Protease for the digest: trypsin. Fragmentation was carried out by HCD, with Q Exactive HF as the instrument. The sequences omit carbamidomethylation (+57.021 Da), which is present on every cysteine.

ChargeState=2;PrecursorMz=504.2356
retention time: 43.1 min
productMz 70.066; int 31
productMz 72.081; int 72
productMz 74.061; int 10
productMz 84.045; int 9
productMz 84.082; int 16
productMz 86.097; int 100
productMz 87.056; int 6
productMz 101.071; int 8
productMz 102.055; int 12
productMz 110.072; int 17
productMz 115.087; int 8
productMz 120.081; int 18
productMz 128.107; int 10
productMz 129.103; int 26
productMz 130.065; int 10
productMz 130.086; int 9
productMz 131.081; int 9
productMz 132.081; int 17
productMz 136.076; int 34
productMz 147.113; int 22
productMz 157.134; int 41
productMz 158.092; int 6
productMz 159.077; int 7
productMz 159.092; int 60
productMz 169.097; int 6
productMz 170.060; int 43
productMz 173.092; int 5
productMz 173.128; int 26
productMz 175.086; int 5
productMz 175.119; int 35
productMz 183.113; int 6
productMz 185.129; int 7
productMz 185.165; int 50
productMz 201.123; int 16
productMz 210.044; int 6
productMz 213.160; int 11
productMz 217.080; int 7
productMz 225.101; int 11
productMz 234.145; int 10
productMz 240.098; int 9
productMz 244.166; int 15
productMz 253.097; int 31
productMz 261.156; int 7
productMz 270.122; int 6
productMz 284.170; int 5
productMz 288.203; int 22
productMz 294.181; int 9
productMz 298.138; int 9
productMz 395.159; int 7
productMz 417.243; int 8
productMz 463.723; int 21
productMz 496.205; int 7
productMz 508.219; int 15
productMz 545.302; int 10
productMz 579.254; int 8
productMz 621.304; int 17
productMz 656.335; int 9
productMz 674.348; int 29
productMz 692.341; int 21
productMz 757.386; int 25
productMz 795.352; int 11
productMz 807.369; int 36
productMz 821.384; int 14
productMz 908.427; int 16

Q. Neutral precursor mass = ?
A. The m/z less the proton mass (1.00728), all multiplied by 2, is 1006.457 Da.

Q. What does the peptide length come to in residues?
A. Residues: 7.

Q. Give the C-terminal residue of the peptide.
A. Residue: arginine (R).

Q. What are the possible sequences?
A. WM(ox)EQEIR
Estimated confidence: firm
Other possibilities: none in contention

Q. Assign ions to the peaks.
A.
- 84.045: immonium E-18
- 86.097: immonium L/I
- 101.071: immonium Q
- 102.055: immonium E
- 158.092: y1-17
- 159.092: immonium W
- 175.119: y1
- 270.122: b2-64
- 288.203: y2
- 417.243: y3
- 545.302: y4
- 656.335: y5-18
- 674.348: y5
- 757.386: y6-64
- 821.384: y6